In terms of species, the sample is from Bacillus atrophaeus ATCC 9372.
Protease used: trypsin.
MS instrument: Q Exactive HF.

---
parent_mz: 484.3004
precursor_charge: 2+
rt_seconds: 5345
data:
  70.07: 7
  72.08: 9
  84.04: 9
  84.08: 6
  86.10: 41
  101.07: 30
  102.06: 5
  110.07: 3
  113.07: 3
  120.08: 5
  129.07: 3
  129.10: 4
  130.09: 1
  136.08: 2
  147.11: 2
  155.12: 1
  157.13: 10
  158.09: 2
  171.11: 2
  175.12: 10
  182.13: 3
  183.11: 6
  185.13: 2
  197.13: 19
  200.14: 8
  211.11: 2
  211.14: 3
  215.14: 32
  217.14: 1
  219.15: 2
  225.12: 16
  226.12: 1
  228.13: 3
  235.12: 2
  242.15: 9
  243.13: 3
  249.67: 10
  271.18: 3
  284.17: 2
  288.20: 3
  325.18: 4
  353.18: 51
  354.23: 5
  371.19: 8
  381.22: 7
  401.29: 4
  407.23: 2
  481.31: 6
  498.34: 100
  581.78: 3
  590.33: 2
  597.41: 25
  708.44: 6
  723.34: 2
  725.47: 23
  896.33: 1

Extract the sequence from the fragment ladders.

Precursor record: m/z 484.3004 | charge 2+ | neutral mass 966.586 Da.

y ladder, read from the C-terminal end, beginning with water plus a proton (19.018):
y1 175.12: +156.10 = R
y2 288.20: +113.08 = L/I
y3 401.29: +113.09 = L/I
y4 498.34: +97.05 = P
y5 597.41: +99.07 = V
y6 725.47: +128.06 = Q
From the final y ion to the whole peptide (MH+): 242.12 = a gap, perhaps E + L/I, or K + N

Start at 1.007 (a proton) and follow the b series from the N-terminus:
b2 243.13: +242.12 = a gap, perhaps E + L/I, or K + N
b3 371.19: +128.06 = Q

Result: (242.12 Da)QVPLLR, incomplete where a mass is shown. Leu and Ile weigh the same, so both are written L.

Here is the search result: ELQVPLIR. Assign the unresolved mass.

- EL: calculated 242.127, observed 242.12
Whole peptide: calculated 966.586 Da, measured 966.586.

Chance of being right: 0.99
Assigned peaks:
| m/z | ion |
|---|---|
| 70.07 | imm. P |
| 72.08 | imm. V |
| 84.04 | imm. E-H2O |
| 86.10 | imm. L/I |
| 101.07 | imm. Q |
| 102.06 | a1 |
| 158.09 | y1-NH3 |
| 175.12 | y1 |
| 197.13 | internal VP |
| 200.14 | internal QV-CO |
| 211.14 | internal PL |
| 215.14 | a2 |
| 225.12 | b2-H2O |
| 228.13 | internal QV |
| 242.15 | internal LQ |
| 243.13 | b2 |
| 249.67 | y4++ |
| 271.18 | y2-NH3 |
| 288.20 | y2 |
| 325.18 | internal QVP |
| 353.18 | b3-H2O |
| 371.19 | b3 |
| 401.29 | y3 |
| 481.31 | y4-NH3 |
| 498.34 | y4 |
| 597.41 | y5 |
| 708.44 | y6-NH3 |
| 725.47 | y6 |